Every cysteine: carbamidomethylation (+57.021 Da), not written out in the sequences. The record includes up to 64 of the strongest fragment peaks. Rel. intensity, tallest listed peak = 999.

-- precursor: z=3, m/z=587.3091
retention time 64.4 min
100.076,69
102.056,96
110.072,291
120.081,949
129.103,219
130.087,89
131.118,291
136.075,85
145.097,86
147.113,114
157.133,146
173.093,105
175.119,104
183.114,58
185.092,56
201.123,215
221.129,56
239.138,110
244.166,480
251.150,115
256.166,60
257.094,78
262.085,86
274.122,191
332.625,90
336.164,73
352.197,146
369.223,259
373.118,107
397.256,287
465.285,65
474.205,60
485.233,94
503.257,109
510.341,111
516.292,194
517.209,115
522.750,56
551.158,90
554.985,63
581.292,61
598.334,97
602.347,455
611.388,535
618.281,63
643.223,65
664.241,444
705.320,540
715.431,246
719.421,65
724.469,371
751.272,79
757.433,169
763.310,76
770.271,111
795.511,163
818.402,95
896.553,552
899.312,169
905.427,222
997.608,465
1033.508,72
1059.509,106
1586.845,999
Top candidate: LCENM(+15.99)VTTAITLHLK (very high)
Theoretical neutral mass: 1758.9008 Da | Precursor error: +2.6 ppm | Explained intensity: 36% | Bonds covered: 11 of 14 | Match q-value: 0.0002 | Precursor neutral mass: 1758.905 Da
Peak assignments: 896.55 y8; 611.39 y5; 997.61 y9; 664.24 b5; 724.47 y6; 110.07 imm. H; 397.26 y3; 129.10 y1-18; 274.12 b2; 795.51 y7; 352.20 int TLH; 517.21 b4; 147.11 y1; 510.34 y4; 102.06 imm. E; 551.16 int CENM(+15.99); 130.09 y1-17; 763.31 b6; 465.29 int ITLH

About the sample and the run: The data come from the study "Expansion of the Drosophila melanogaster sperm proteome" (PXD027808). The sample analysed here came from Drosophila melanogaster. Proteolytic enzyme: trypsin. Source instrument: Q Exactive.